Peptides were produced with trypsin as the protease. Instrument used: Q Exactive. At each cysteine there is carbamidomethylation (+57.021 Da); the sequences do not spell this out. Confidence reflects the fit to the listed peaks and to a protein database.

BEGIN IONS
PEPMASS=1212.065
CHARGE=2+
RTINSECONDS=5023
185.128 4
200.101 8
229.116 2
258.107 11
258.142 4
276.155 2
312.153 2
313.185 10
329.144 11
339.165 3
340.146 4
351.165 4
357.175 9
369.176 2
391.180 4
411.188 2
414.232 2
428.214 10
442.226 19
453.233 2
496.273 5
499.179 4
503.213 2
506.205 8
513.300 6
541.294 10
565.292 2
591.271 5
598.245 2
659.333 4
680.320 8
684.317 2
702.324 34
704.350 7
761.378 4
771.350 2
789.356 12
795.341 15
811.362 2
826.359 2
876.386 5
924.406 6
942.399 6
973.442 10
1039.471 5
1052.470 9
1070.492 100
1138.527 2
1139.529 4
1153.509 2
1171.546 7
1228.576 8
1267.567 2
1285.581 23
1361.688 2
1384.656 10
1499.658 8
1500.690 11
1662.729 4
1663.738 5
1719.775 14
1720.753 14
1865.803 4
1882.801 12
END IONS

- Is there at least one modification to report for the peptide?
  None.

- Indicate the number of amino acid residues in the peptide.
  23 residues.

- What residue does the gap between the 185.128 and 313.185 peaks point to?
  A difference of 128.057 is observed; it matches glutamine (Q), residue mass 128.059.

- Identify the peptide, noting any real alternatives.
  IAQEVYGYDVGGTPPSSPVDDEK (0.99)

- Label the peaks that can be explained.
  b_2: 185.128
internal AQ: 200.101
internal EV: 229.116
internal QE: 258.107
y_2-H2O: 258.142
y_2: 276.155
internal PVD: 312.153
b_3: 313.185
internal AQE: 329.144
internal QEV-H2O: 339.165
internal QEV: 357.175
internal PPSS: 369.176
y_3: 391.180
a_4: 414.232
internal AQEV: 428.214
b_4: 442.226
internal YGYD: 499.179
y_4: 506.205
a_5: 513.300
b_5: 541.294
internal PPSSPV: 565.292
y_6-H2O: 684.317
y_6: 702.324
b_6: 704.350
b_7: 761.378
y_7-H2O: 771.350
y_7: 789.356
y_8: 876.386
y_9: 973.442
b_9: 1039.471
y_10-H2O: 1052.470
y_10: 1070.492
b_10: 1138.527
y_11-H2O: 1153.509
y_11: 1171.546
y_12: 1228.576
y_13-H2O: 1267.567
y_13: 1285.581
y_14: 1384.656
y_15: 1499.658
y_16: 1662.729
y_16 iso1: 1663.738
y_17: 1719.775
y_18-NH3: 1865.803
y_18: 1882.801